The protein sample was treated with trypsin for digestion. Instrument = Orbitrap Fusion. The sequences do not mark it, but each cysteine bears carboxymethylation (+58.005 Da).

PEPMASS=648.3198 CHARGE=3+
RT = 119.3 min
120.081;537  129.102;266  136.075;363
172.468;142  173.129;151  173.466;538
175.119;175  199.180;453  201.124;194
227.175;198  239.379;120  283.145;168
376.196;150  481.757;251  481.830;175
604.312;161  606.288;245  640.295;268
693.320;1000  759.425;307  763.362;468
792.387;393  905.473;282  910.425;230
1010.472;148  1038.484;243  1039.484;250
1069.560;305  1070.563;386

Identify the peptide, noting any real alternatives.
RGQFCIFQLVSTESNR (0.99)

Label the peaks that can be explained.
imm. F = 120.08, y1+ = 175.12, y3+ = 376.20, y5+ = 606.29, y6+ = 693.32, b6+ = 763.36, y7+ = 792.39, y8+ = 905.47, b7+ = 910.43, b8+ = 1038.48, b8+ M+1 = 1039.48

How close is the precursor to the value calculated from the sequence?
The mass error is +0.5 ppm, as the calculated m/z is 648.3195.

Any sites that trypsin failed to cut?
1 missed: after R1.

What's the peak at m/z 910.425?
Assignment for m/z 910.425: b7+, i.e. the first 7 residues (RGQFCIF), charge 1+.

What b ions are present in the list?
b6, b7 and b8.